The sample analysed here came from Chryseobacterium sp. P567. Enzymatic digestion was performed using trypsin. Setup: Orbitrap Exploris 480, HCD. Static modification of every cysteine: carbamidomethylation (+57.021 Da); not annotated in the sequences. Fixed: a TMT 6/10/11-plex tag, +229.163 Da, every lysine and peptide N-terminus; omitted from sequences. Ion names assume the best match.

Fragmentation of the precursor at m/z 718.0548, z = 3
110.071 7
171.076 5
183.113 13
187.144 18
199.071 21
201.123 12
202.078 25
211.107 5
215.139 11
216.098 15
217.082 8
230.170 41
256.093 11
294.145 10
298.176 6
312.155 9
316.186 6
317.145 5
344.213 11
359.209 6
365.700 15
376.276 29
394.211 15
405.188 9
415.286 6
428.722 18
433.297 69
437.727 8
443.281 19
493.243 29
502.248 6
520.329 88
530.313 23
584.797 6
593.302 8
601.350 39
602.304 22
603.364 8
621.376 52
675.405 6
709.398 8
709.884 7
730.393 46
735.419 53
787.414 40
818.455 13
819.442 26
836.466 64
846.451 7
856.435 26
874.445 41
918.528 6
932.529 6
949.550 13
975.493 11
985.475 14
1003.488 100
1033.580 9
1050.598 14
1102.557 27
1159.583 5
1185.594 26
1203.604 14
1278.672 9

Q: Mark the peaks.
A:
376.28 → y1
433.30 → y2
520.33 → y3
621.38 → y4
735.42 → y5
836.47 → y6
949.55 → y7
1050.60 → y8
344.21 → b1
443.28 → b2
530.31 → b3
601.35 → b4
730.39 → b5
787.41 → b6
874.45 → b7
1003.49 → b8
1102.56 → b9
1203.60 → b10
603.36 → y4-H2O
359.21 → y5-H2O++
818.46 → y6-H2O
819.44 → y6-NH3
932.53 → y7-NH3
1033.58 → y8-NH3
856.44 → b7-H2O
985.48 → b8-H2O
1185.59 → b10-H2O
415.29 → a2
846.45 → a7
975.49 → a8
183.11 → int. VT-H2O
187.14 → int. TL-CO
199.07 → int. SE-H2O
201.12 → int. VT
215.14 → int. TL
216.10 → int. TN
217.08 → int. SE
298.18 → int. TLT-H2O
316.19 → int. TLT
317.15 → int. TNT
230.17 → intact tag

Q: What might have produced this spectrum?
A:
#1 NVSAEGSEVTLTNTSGK	confident

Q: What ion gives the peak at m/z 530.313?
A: m/z 530.313 represents b3, namely the first 3 residues (NVS), charge 1+.

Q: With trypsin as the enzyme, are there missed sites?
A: Missed sites: 0.